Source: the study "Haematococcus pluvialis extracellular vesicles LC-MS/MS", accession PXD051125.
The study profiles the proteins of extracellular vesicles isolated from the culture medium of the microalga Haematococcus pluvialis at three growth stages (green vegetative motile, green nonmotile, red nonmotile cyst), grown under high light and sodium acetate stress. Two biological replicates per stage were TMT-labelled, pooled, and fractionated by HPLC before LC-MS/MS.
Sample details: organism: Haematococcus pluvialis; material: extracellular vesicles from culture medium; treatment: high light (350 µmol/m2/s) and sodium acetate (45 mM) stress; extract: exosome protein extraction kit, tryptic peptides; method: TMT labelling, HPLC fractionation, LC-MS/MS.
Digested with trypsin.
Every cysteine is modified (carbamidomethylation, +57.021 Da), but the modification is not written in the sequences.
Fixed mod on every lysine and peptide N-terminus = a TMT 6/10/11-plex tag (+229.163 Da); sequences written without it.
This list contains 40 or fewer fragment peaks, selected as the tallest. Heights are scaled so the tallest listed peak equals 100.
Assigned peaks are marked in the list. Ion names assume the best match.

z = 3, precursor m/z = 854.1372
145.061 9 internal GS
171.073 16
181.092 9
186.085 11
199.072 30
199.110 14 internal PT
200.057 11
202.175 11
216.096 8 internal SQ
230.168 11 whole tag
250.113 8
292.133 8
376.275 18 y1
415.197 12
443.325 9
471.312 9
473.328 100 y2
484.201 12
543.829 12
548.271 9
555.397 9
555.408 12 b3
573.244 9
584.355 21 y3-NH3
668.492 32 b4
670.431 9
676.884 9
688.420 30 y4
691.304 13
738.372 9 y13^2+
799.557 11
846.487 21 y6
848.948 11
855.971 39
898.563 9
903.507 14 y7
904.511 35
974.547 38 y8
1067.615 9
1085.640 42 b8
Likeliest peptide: VIIINDTSPTSSEAGSASQPK 90%
Modified residues: only the fixed ones
Molecular formula: C104[13C]8H188N26[15N]2O39
Bonds covered: 9 of 20
Observed mass: 2559.390 Da
Stretches of unproven order: V1-I3, N5-S8, P9-E13, S16-A17, S18-Q19